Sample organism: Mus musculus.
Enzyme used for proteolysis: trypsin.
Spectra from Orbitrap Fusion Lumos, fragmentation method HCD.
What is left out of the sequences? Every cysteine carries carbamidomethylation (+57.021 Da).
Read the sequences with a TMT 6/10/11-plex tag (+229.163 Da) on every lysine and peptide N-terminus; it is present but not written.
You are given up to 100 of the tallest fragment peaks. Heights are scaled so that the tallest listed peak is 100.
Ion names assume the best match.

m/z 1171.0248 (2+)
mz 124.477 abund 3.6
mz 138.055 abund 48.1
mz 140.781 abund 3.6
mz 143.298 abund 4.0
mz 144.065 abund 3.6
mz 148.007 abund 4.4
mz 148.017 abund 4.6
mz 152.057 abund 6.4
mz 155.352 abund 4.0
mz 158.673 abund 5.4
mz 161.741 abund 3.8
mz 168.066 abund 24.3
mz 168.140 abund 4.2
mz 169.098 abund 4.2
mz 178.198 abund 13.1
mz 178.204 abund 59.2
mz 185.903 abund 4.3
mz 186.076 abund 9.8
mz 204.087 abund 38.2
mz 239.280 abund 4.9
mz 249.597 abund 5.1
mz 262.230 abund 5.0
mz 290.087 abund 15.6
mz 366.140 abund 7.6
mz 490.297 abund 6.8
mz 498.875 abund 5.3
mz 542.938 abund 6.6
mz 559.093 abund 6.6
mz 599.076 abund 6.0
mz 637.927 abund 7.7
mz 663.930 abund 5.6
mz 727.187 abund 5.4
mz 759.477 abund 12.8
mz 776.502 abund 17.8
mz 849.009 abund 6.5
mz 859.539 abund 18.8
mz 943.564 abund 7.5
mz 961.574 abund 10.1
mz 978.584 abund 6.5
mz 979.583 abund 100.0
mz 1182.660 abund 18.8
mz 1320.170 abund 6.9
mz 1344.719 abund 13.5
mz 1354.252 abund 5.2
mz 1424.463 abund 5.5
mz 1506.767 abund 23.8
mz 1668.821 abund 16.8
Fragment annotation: no ion series assigned
Top candidate: not identified
Observed mass: 2340.035 Da